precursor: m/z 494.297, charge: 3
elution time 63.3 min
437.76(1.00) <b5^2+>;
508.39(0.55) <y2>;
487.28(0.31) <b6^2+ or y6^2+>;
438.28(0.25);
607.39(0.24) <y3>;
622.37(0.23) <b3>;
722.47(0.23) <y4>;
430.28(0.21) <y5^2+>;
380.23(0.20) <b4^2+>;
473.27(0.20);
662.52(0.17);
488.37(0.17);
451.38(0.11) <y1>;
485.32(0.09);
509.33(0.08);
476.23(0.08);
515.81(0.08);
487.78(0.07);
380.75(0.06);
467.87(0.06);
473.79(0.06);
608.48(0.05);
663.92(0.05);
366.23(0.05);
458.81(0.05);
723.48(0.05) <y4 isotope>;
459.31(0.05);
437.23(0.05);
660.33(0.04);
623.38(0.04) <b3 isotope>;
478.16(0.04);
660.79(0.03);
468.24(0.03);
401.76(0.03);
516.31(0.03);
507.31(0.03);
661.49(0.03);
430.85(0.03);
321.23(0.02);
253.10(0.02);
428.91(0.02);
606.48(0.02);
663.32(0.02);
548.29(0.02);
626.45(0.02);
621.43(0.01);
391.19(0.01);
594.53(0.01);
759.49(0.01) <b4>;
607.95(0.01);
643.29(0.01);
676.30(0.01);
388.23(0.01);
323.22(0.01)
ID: (tmtpro)-FGLHDVGK(tmtpro) (very high)
Modifications: a TMTpro tag on the N-terminus and a TMTpro tag on K8
Explained intensity: 59%
Taxon: Streptomyces formicae

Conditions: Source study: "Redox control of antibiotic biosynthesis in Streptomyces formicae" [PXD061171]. organism=Streptomyces formicae. Recorded for this sample: material: whole-cell biomass; medium: SFM agar; time: 5 days growth. Proteins were digested with trypsin. Acquisition: CID on Orbitrap Eclipse. Fragment m/z values are accurate only to about 0.5.